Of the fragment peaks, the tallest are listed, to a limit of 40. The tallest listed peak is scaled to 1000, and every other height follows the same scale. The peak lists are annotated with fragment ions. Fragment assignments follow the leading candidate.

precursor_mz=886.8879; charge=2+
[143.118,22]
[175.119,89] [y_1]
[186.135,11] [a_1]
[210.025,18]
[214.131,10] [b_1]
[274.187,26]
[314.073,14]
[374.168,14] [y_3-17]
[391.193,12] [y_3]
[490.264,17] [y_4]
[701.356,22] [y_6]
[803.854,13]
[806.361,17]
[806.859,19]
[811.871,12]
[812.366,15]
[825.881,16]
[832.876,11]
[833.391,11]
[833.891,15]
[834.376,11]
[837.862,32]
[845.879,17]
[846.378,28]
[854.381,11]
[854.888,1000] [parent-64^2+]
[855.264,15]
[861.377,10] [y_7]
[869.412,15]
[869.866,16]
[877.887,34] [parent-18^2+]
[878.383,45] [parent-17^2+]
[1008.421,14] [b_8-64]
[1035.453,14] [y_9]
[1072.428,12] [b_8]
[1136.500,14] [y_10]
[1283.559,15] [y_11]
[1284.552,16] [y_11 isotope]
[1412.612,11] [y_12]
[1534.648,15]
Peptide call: [+57.0215]-RM[+15.9949]EFTSSC[+57.0215]PNVSER
Posterior probability: 0.90
Formula: C70H113N23O27S2 | Theoretical neutral mass: 1771.7618 Da | Mass error: -0.3 ppm | Intensity explained: 79% | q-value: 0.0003 | Protein: Beta-crystallin A3 (CRYBA1, P05813) | Position in protein: 45-58 | Taxon: Homo sapiens | Observed mass: 1771.761 Da | Order not shown by the fragments: P9-N10, S12-E13

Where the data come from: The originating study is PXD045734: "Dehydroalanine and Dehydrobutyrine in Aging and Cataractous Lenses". Taxon: Homo sapiens. Cleavage enzyme: trypsin. MS instrument: Q Exactive | fragmentation: HCD.